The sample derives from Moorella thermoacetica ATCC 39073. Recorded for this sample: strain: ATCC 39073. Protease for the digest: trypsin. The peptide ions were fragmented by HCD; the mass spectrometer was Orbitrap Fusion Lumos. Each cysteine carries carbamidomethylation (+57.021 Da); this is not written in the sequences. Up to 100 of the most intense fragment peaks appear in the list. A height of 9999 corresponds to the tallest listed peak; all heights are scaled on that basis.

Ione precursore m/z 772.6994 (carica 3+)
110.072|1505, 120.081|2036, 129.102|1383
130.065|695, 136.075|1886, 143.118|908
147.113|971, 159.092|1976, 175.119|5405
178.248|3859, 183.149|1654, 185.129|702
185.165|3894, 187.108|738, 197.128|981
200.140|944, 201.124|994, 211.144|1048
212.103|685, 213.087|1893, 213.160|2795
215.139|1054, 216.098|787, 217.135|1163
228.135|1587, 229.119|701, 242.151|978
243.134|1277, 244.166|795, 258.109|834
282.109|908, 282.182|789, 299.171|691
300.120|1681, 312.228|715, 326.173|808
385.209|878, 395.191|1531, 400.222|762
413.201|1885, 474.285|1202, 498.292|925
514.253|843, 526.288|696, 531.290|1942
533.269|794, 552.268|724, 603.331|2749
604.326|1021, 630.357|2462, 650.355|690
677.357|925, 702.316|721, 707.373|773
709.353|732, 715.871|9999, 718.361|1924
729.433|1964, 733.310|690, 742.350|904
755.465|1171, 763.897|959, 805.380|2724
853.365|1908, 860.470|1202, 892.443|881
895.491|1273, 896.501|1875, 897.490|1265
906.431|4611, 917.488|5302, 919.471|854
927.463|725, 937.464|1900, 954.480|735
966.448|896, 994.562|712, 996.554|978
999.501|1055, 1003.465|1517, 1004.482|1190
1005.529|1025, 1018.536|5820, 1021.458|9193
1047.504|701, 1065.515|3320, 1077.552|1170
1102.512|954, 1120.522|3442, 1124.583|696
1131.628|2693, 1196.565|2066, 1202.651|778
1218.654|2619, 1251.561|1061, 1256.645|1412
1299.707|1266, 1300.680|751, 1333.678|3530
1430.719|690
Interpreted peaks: y1 at 175.12, y3 at 474.29, y4 at 603.33, y5 at 718.36, y6 at 805.38, y7 at 906.43, y8 at 1021.46, y9 at 1120.52, y10 at 1251.56, b2 at 213.16, b8 at 937.46, b9 at 1065.52, b9 2+ at 533.27, b10 at 1196.57, y8-H2O at 1003.47, y9-H2O at 1102.51, b9-H2O at 1047.50, a2 at 185.17, Imm-H at 110.07, Imm-W at 159.09
Candidates: {"VLTN[Deamidated]HELEQMVDTSDEWIR": "fairly confident"}
Chemical formula: C99H154N26O36S; Mass error: +1.0 ppm; Matched intensity: 32%; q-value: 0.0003; Neutral mass: 2315.076 Da